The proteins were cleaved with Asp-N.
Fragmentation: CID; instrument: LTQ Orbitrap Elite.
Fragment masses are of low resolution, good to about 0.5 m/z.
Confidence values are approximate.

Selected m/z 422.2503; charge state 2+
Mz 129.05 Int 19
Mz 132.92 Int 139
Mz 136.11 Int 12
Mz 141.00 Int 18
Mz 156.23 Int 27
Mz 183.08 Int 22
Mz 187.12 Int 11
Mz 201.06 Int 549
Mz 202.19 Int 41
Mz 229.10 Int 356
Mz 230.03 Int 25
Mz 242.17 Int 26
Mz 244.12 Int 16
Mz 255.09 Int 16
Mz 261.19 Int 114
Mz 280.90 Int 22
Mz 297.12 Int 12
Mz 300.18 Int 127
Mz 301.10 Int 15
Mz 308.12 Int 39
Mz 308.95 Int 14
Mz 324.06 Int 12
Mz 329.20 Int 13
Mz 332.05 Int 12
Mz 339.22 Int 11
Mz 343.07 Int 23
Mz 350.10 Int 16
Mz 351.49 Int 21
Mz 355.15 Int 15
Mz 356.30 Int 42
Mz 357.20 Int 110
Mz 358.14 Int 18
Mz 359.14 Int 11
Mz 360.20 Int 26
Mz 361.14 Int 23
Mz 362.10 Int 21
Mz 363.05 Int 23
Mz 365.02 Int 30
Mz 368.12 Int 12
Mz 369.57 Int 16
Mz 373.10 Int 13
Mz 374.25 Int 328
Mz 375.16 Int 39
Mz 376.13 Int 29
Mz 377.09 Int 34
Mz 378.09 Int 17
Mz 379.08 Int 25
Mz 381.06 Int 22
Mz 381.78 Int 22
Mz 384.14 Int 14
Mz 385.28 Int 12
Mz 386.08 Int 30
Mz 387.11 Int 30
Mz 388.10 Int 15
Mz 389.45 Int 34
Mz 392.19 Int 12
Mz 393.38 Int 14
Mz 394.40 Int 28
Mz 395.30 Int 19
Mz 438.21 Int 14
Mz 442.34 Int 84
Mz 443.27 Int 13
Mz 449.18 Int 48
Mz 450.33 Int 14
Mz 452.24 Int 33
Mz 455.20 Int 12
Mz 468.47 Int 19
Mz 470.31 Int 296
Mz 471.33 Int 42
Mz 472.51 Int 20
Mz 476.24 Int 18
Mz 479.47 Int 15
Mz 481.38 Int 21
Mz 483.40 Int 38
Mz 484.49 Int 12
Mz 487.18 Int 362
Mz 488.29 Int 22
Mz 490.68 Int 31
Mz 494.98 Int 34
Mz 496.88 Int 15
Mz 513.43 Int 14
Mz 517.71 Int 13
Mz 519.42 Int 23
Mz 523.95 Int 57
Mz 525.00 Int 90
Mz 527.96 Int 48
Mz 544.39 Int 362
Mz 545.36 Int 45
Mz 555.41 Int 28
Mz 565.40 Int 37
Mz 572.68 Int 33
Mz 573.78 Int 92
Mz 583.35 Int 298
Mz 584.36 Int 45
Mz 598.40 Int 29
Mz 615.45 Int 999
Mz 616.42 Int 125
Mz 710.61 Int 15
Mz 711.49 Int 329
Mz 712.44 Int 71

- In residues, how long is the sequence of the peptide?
  Residue count: 8.

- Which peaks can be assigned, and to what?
  132.92 → y1
261.19 → y2
374.25 → y3
487.18 → y4
544.39 → y5
615.45 → y6
229.10 → b2
300.18 → b3
357.20 → b4
470.31 → b5
583.35 → b6
711.49 → b7
598.40 → y6-NH3
452.24 → b5-H2O
565.40 → b6-H2O
201.06 → a2
442.34 → a5
555.41 → a6
358.14 → b4 M+1
375.16 → y3 M+1
471.33 → b5 M+1
488.29 → y4 M+1
545.36 → y5 M+1
584.36 → b6 M+1
616.42 → y6 M+1
712.44 → b7 M+1

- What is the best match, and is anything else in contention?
  DIAGIIKN
Conf.: very high
Other candidates: -

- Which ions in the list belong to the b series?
  b2, b3, b4, b5, b6 and b7.

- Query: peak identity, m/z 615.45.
  At m/z 615.45: y6, corresponding to the last 6 residues (AGIIKN), charge 1+.